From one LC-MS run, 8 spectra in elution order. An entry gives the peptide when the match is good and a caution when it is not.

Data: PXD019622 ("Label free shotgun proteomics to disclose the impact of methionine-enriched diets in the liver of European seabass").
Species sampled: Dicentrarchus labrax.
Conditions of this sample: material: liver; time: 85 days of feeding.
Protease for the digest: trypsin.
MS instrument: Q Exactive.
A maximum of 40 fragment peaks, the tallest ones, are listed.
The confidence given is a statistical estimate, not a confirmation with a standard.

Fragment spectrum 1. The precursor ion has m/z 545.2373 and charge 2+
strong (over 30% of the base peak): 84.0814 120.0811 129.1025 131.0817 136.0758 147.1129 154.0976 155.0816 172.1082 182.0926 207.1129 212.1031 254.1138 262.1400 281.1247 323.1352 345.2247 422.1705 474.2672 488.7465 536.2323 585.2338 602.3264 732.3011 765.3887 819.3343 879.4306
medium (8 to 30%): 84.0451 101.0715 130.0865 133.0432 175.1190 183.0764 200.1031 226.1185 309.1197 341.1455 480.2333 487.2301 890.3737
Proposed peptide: QAASFYC[Carbamidomethyl]DK
Match confidence: almost certain, 99%
Modifications: carbamidomethylation on C7
Formula: C47H68N12O16S
Explained intensity: 55%
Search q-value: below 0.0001
Observed mass: 1088.460 Da
Explained peaks: 147.1129 -> y1 | 262.1400 -> y2 | 422.1705 -> y3 | 585.2338 -> y4 | 732.3011 -> y5 | 819.3343 -> y6 | 890.3737 -> y7 | 200.1031 -> b2 | 129.1025 -> y1-H2O | 130.0865 -> y1-NH3 | 182.0926 -> b2-H2O | 183.0764 -> b2-NH3 | 254.1138 -> b3-NH3 | 341.1455 -> b4-NH3 | 487.2301 -> b5-H2O | 101.0715 -> a1 | 172.1082 -> a2 | 536.2323 -> precursor-H2O²⁺ | 84.0451 -> imm(Q-NH3) | 84.0814 -> imm(K-NH3) | 120.0811 -> imm(F) | 133.0432 -> imm(C(cam)) | 136.0758 -> imm(Y)
Another precursor seems to contribute: GGPNYQEGLR/2 at m/z 545.77, with 175.1190 -> y1 | 212.1031 -> b3 | 345.2247 -> y3 | 474.2672 -> y4 | 602.3264 -> y5 | 765.3887 -> y6 | 879.4306 -> y7

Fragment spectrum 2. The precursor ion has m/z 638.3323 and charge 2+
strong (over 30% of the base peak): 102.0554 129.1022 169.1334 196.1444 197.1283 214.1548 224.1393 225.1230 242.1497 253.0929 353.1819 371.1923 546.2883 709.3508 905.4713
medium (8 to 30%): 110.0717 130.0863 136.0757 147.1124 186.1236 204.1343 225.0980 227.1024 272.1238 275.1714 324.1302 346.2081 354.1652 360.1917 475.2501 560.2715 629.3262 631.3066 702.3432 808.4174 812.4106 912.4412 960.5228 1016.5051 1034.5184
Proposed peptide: QLEPVYAEAAGK
Match confidence: almost certain, 99%
Modifications: none
Formula: C57H90N14O19
Explained intensity: 86%
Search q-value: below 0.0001
Observed mass: 1274.650 Da
Explained peaks: 147.1124 -> y1 | 204.1343 -> y2 | 275.1714 -> y3 | 346.2081 -> y4 | 475.2501 -> y5 | 546.2883 -> y6 | 709.3508 -> y7 | 808.4174 -> y8 | 905.4713 -> y9 | 1034.5184 -> y10 | 242.1497 -> b2 | 371.1923 -> b3 | 129.1022 -> y1-H2O | 130.0863 -> y1-NH3 | 186.1236 -> y2-H2O | 1016.5051 -> y10-H2O | 224.1393 -> b2-H2O | 225.1230 -> b2-NH3 | 353.1819 -> b3-H2O | 354.1652 -> b3-NH3 | 912.4412 -> b8-H2O | 214.1548 -> a2 | 629.3262 -> precursor-H2O²⁺ | 169.1334 -> internal-PV-CO | 197.1283 -> internal-PV | 227.1024 -> internal-EP | 272.1238 -> internal-AEA | 360.1917 -> internal-PVY | 560.2715 -> internal-PVYAE | 631.3066 -> internal-PVYAEA | 102.0554 -> imm(E) | 136.0757 -> imm(Y)

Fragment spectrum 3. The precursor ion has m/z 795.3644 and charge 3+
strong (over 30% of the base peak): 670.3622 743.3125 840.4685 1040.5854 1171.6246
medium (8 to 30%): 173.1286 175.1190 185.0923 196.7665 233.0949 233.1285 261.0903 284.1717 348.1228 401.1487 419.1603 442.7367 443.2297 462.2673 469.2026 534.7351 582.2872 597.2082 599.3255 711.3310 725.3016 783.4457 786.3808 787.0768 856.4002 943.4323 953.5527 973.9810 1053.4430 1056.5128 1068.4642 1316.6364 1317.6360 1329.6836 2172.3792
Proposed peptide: DPQQIEDNQPYLSIPC[Carbamidomethyl]SDHK
Match confidence: highly likely, 90%
Modifications: carbamidomethylation on C16
Formula: C101H154N28O37S
Explained intensity: 40%
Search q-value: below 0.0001
Observed mass: 2383.071 Da
Explained peaks: 284.1717 -> y2 | 743.3125 -> y6 | 856.4002 -> y7 | 943.4323 -> y8 | 1056.5128 -> y9 | 1316.6364 -> y11 | 469.2026 -> b4 | 582.2872 -> b5 | 711.3310 -> b6 | 1068.4642 -> b9 | 725.3016 -> y6-H2O | 185.0923 -> a2 | 597.2082 -> internal-PC[Carbamidomethyl]SDH | 1317.6360 -> y11 M+1
Another precursor seems to contribute: EMSAMSLGLAHSLSR/2 at m/z 795.39, with 175.1190 -> y1 | 261.0903 -> b2 | 348.1228 -> b3 | 419.1603 -> b4 | 462.2673 -> y4 | 599.3255 -> y5 | 670.3622 -> y6 | 783.4457 -> y7 | 840.4685 -> y8 | 953.5527 -> y9 | 1040.5854 -> y10 | 1171.6246 -> y11

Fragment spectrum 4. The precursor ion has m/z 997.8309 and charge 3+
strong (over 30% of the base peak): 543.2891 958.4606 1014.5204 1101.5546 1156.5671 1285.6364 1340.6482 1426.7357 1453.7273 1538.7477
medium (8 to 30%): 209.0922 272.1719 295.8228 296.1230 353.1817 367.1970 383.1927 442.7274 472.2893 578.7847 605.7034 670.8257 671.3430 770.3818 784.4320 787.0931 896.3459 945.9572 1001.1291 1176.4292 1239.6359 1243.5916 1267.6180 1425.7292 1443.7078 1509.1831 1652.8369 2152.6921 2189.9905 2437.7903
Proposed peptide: RGTLDQLTESPSPAPTPSPTPMEELSPR
Match confidence: highly likely, 90%
Modifications: none
Formula: C127H207N35O46S
Explained intensity: 78%
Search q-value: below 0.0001
Observed mass: 2990.471 Da
Explained peaks: 272.1719 -> y2 | 472.2893 -> y4 | 958.4606 -> y8 | 1156.5671 -> y10 | 578.7847 -> y10²⁺ | 1243.5916 -> y11 | 1340.6482 -> y12 | 670.8257 -> y12²⁺ | 1538.7477 -> y14 | 945.9572 -> y18²⁺ | 543.2891 -> b5 | 671.3430 -> b6 | 784.4320 -> b7 | 1014.5204 -> b9 | 1101.5546 -> b10 | 1285.6364 -> b12 | 1453.7273 -> b14 | 1267.6180 -> b12-H2O | 1425.7292 -> a14 | 353.1817 -> internal-PSPA | 367.1970 -> internal-PAPT | 383.1927 -> internal-PTPS | 1426.7357 -> a14 M+1

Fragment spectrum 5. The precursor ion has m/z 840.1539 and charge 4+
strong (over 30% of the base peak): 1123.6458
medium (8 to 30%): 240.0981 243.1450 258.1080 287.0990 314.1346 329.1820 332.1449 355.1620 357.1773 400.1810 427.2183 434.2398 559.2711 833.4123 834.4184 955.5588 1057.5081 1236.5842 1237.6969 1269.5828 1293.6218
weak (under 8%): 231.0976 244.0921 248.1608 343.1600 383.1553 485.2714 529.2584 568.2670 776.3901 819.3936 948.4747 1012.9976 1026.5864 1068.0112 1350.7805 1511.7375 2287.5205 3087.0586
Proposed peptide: TSSVGNDILGFDQEGQVVNKPDSHGGGLDWTK
Match confidence: about even, 60%
Observed mass: 3356.586 Da
Explained peaks: 248.1608 -> y2 | 434.2398 -> y3 | 776.3901 -> y7 | 833.4123 -> y8 | 1057.5081 -> y10 | 529.2584 -> y10²⁺ | 1269.5828 -> y12 | 1511.7375 -> y14 | 1068.0112 -> y20-NH3²⁺ | 258.1080 -> b3-H2O | 357.1773 -> b4-H2O | 287.0990 -> internal-GND | 343.1600 -> internal-NDI | 400.1810 -> internal-GNDI

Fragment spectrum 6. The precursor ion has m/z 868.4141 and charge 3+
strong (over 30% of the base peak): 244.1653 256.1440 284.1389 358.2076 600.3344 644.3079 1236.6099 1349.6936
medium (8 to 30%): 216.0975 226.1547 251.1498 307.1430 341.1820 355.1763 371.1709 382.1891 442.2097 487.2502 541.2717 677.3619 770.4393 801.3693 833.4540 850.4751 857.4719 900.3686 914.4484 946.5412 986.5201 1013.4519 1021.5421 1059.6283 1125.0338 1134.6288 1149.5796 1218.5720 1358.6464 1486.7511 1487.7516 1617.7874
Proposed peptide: APWSMDANLMHISYESGILENPK
Match confidence: almost certain, 99%
Modifications: none
Formula: C115H175N29O36S2
Explained intensity: 65%
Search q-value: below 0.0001
Observed mass: 2602.220 Da
Explained peaks: 244.1653 -> y2 | 358.2076 -> y3 | 487.2502 -> y4 | 600.3344 -> y5 | 770.4393 -> y7 | 857.4719 -> y8 | 986.5201 -> y9 | 1149.5796 -> y10 | 1236.6099 -> y11 | 1349.6936 -> y12 | 1486.7511 -> y13 | 1617.7874 -> y14 | 1125.0338 -> y20²⁺ | 355.1763 -> b3 | 442.2097 -> b4 | 226.1547 -> y2-H2O | 341.1820 -> y3-NH3 | 914.4484 -> y16-NH3²⁺ | 251.1498 -> internal-HI | 256.1440 -> internal-PW-CO | 284.1389 -> internal-PW | 371.1709 -> internal-PWS | 382.1891 -> internal-LMH | 1487.7516 -> y13 M+1
Another precursor seems to contribute: SQFGANAILGVSLAVC[Carbamidomethyl]K/2 at m/z 867.96, with 216.0975 -> b2 | 307.1430 -> y2 | 677.3619 -> y6 | 833.4540 -> y8 | 946.5412 -> y9 | 1059.6283 -> y10

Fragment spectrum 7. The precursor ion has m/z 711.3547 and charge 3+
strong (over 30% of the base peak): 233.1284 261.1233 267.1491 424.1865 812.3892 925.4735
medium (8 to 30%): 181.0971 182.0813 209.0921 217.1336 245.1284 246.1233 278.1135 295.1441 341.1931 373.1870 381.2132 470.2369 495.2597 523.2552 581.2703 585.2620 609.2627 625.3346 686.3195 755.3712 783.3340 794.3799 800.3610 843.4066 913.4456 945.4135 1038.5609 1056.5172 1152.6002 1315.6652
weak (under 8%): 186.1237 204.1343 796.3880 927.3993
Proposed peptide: FFPYYVYNIIGGLDEHGK
Match confidence: almost certain, 99%
Modifications: none
Formula: C104H142N22O27
Explained intensity: 72%
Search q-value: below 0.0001
Observed mass: 2131.042 Da
Explained peaks: 204.1343 -> y2 | 341.1931 -> y3 | 470.2369 -> y4 | 585.2620 -> y5 | 755.3712 -> y7 | 812.3892 -> y8 | 925.4735 -> y9 | 1038.5609 -> y10 | 1152.6002 -> y11 | 1315.6652 -> y12 | 295.1441 -> b2 | 186.1237 -> y2-H2O | 794.3799 -> y8-H2O | 267.1491 -> a2 | 217.1336 -> internal-FP-CO | 233.1284 -> internal-PY-CO | 245.1284 -> internal-FP | 261.1233 -> internal-PY | 278.1135 -> internal-YN | 424.1865 -> internal-PYY | 523.2552 -> internal-PYYV | 686.3195 -> internal-PYYVY | 800.3610 -> internal-PYYVYN

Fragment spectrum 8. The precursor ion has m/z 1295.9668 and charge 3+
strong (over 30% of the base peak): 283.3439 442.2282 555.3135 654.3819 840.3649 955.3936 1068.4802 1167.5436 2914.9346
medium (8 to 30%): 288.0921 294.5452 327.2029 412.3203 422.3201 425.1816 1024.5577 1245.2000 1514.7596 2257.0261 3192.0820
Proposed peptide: DVLNLVYLC[Carbamidomethyl]EALNLPEVASYWQQVIDMNEYQR
Match confidence: about even, 60%
Observed mass: 3884.879 Da
Explained peaks: 840.3649 -> y6 | 955.3936 -> y7 | 1068.4802 -> y8 | 1167.5436 -> y9 | 442.2282 -> b4 | 555.3135 -> b5 | 654.3819 -> b6 | 327.2029 -> internal-VLN